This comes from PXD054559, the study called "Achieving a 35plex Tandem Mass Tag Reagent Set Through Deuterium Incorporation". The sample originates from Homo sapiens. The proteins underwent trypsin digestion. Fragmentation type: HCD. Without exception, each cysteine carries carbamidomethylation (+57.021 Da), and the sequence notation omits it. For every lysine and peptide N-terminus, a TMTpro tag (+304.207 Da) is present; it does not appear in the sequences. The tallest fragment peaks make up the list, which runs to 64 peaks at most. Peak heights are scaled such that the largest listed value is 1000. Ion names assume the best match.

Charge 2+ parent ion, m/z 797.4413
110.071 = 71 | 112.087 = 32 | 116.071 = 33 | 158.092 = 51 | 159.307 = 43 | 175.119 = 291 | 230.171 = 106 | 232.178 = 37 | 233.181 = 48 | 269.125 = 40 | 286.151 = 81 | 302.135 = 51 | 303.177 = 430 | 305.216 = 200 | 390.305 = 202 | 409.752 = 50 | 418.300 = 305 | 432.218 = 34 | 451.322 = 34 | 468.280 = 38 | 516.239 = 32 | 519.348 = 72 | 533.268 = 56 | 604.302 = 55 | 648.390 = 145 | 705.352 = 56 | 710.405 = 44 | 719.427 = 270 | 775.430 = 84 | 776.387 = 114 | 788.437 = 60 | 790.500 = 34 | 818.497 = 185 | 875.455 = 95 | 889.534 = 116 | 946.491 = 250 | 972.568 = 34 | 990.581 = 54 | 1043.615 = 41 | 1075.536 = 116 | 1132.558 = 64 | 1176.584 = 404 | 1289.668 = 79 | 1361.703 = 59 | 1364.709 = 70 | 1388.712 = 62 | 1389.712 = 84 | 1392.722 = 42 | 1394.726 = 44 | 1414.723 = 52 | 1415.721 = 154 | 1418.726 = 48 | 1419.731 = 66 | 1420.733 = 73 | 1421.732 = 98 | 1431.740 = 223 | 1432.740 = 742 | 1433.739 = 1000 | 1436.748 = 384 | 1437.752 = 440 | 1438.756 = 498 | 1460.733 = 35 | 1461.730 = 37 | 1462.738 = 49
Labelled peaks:
| m/z | ion |
|---|---|
| 175.12 | y1 +R |
| 303.18 | y2 +Q |
| 432.22 | y3 +E |
| 533.27 | y4 +T |
| 604.30 | y5 +A |
| 705.35 | y6 +T |
| 776.39 | y7 +A |
| 875.46 | y8 +V |
| 946.49 | y9 +A |
| 1075.54 | y10 +E |
| 1176.58 | y11 +T |
| 418.30 | b1 +I |
| 519.35 | b2 +T |
| 648.39 | b3 +E |
| 719.43 | b4 +A |
| 818.50 | b5 +V |
| 889.53 | b6 +A |
| 990.58 | b7 +T |
| 158.09 | y1-NH3 |
| 286.15 | y2-NH3 |
| 516.24 | y4-NH3 |
| 972.57 | b7-H2O |
| 1043.62 | b8-H2O |
| 390.31 | a1 |
| 790.50 | a5 |
| 788.44 | prec-H2O++ |
| 302.14 | int TEA |
| 112.09 | Imm-R-NH3 |
| 305.22 | intact tag |
Top hit: ITEAVATATEQR
ID confidence: 0.99
Competing matches: none close
Molecular formula: C61[13C]7H117N17[15N]2O24; Calculated mass: 1592.8694 Da; Mass error: -0.9 ppm; Intensity explained: 43%; Species: Homo sapiens; Measured neutral mass: 1592.868 Da; Residues whose order the peaks leave open: none